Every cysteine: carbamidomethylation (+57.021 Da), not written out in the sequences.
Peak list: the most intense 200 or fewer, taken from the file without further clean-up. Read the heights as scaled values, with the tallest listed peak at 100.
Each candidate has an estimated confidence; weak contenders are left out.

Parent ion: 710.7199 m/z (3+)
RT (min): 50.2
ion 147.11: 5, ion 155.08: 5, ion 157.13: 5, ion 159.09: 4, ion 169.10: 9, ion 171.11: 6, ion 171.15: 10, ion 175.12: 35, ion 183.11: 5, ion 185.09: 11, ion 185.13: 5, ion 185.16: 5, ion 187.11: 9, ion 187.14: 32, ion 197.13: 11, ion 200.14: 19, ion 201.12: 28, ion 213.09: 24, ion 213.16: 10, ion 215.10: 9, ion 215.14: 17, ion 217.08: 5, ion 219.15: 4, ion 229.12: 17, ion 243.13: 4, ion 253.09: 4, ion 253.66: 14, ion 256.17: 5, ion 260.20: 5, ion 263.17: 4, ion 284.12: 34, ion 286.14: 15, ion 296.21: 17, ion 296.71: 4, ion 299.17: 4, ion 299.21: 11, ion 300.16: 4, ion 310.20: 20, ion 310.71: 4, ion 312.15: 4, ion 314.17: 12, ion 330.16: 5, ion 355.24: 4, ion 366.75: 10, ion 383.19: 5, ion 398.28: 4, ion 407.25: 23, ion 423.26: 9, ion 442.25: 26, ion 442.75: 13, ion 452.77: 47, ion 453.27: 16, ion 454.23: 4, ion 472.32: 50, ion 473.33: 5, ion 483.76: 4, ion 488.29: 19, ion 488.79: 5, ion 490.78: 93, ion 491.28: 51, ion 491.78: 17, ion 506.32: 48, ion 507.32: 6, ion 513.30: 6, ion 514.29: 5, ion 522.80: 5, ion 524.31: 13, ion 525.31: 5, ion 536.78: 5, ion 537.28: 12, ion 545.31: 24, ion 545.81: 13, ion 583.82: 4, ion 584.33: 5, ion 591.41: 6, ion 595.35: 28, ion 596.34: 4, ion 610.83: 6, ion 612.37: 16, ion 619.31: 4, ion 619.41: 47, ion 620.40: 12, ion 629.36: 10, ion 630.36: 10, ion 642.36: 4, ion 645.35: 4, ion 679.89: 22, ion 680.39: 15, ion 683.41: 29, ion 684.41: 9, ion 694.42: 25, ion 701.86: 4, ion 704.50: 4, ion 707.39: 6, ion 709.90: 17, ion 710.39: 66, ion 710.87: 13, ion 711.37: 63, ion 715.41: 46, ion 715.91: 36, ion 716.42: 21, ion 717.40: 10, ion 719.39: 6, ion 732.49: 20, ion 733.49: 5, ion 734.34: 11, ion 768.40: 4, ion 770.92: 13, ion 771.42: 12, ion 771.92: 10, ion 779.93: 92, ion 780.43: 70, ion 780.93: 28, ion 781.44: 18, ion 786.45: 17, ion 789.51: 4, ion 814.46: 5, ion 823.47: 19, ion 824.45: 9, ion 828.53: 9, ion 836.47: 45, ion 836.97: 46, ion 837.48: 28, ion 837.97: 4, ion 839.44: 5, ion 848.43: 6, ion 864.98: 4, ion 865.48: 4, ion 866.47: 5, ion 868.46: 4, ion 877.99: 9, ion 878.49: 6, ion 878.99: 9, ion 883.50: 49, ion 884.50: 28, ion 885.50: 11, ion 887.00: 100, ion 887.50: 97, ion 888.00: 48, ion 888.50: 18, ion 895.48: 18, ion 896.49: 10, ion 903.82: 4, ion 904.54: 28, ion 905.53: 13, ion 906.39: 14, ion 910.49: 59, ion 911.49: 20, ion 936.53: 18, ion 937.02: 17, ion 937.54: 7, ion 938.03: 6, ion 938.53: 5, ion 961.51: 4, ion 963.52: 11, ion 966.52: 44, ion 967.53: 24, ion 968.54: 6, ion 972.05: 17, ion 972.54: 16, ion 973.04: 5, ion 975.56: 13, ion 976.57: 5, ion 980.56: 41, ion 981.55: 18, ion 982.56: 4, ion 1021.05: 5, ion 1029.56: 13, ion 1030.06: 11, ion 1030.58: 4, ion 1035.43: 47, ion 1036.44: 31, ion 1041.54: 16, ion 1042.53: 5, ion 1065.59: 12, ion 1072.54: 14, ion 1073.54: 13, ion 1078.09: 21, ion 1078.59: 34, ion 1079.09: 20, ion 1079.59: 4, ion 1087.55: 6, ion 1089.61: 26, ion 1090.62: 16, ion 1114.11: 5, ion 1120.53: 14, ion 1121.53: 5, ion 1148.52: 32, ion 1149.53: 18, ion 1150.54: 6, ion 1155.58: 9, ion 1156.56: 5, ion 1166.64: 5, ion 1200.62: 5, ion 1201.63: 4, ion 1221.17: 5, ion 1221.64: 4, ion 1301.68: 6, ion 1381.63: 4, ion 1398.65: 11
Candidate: RLHVIIGDANMSEVATYLK, secure, 99%
Elemental formula: C94H156N26O28S; Calculated mass: 2129.1303 Da; Error: +3.5 ppm; Bond coverage: 16 of 18; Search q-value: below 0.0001; Source protein: Proteasome accessory factor PafA2 (FRAAL2870, Q0RLU0); Order taken from the database: R1-H3
Ion assignments:
ion	m/z
y(1)	147.11
y(2)	260.20
y(3)	423.26
y(4)	524.31
y(5)	595.35
y(6)	694.42
y(7)	823.47
y(8)	910.49
y(9)	1041.54
y(10)	1155.58
y(13)	1398.65
b(3)	407.25
b(4)	506.32
b(4) 2+	253.66
b(5)	619.41
b(5) 2+	310.20
b(6)	732.49
b(6) 2+	366.75
b(7)	789.51
b(8)	904.54
b(8) 2+	452.77
b(9)	975.56
b(9) 2+	488.29
b(10)	1089.61
b(10) 2+	545.31
b(11) 2+	610.83
b(14) 2+	768.40
y(13)-NH3	1381.63
b(12)-H2O 2+	645.35
a(5)	591.41
a(6)	704.50
IGD internal	286.14
EVA internal	300.16
b(5) 2+ isotope	310.71
b(8) 2+ isotope	453.27
b(9) 2+ isotope	488.79
b(4) isotope	507.32
b(10) 2+ isotope	545.81
y(5) isotope	596.34
b(6) isotope	733.49
b(8) isotope	905.53
y(8) isotope	911.49
b(9) isotope	976.57
y(9) isotope	1042.53
b(10) isotope	1090.62

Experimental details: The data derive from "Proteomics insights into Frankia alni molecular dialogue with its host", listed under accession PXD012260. Source species: Frankia alni ACN14a. Proteins briefly run into SDS-PAGE, excised as a single band, trypsin-digested; peptides analysed by nanoLC-MS/MS on a Q Exactive HF. Peptides were produced with trypsin as the protease.